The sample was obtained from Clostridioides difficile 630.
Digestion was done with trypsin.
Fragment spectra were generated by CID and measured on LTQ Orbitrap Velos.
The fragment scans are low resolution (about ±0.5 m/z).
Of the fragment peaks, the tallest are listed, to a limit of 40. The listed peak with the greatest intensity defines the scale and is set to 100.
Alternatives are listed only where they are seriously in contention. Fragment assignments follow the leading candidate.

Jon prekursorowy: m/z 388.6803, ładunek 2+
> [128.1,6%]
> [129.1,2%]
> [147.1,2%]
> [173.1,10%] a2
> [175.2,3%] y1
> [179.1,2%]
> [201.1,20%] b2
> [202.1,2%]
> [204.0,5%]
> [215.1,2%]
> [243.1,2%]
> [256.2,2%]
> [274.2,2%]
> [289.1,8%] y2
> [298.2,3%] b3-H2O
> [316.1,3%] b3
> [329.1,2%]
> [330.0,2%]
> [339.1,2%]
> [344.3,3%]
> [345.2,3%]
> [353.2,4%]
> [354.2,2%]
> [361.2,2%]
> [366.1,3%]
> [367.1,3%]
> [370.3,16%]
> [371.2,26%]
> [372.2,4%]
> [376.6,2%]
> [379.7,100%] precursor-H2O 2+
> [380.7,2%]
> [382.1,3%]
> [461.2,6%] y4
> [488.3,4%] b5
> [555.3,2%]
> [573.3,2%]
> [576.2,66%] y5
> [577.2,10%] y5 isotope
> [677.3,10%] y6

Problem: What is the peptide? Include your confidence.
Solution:
1. VTDGDNR - 99%

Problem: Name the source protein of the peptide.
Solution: ABC-type transport system, iron-family extracellular solute-binding protein (CD630_29990, Q184J0), residues 66 to 72.